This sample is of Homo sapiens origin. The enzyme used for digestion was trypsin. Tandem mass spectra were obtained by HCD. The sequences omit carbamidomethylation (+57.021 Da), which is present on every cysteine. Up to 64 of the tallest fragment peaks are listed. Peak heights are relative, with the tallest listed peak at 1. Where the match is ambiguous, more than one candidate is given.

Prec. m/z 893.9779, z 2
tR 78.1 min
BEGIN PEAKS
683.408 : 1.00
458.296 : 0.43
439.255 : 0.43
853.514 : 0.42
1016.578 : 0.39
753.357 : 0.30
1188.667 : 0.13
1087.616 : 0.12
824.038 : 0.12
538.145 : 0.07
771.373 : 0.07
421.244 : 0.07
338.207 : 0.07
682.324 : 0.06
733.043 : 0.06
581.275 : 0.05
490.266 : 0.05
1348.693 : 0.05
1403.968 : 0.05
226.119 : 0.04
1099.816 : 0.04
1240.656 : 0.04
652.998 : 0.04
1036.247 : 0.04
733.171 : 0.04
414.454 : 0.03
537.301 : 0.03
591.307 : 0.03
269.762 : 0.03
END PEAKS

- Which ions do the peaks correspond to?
  458.30	y4
683.41	y6
853.51	y8
1016.58	y9
1087.62	y10
1188.67	y11
1348.69	y12
338.21	b3
439.26	b4
771.37	b7
421.24	b4-H2O
581.28	b5-H2O
682.32	b6-H2O
753.36	b7-H2O
226.12	internal PQ
537.30	internal PQPTI

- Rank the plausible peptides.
  [-17.0265]-QILTCTAYGIPQPTIK
Posterior probability: 0.99